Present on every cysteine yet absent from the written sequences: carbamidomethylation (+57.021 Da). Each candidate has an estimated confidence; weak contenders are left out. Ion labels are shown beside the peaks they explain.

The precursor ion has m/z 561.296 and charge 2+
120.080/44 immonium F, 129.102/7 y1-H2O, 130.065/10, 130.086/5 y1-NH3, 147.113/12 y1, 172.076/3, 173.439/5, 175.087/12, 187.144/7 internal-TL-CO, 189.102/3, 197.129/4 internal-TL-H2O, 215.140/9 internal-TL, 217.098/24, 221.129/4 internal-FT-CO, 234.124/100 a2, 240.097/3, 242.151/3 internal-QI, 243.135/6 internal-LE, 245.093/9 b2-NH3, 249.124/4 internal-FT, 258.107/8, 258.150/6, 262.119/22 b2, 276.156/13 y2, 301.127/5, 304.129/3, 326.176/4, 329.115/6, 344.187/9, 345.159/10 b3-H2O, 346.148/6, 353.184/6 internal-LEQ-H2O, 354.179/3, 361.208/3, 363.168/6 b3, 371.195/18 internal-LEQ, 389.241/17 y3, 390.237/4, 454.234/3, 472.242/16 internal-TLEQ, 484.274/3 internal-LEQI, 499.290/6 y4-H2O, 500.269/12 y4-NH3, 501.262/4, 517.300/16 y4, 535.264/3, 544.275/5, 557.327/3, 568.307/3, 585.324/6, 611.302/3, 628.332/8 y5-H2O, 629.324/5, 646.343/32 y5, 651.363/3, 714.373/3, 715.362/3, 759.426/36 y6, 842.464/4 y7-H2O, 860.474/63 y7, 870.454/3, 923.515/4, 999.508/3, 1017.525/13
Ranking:
#1 NFTLEQIEK	0.99
Modified residues: none
Theoretical neutral mass: 1120.5764 Da
Intensity explained: 73%
Backbone bonds with an ion: 7 of 8
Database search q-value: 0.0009
Protein match: Alanine racemase (alr, Q8RGA2)
Organism: Fusobacterium nucleatum
Observed mass: 1120.577 Da
Stretches of unproven order: N1-F2

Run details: Organism: Fusobacterium nucleatum subsp. nucleatum ATCC 23726. Sample conditions: strain: ATCC 23726. Protein digestion was performed with trypsin. MS/MS on Orbitrap Fusion, fragmentation by HCD.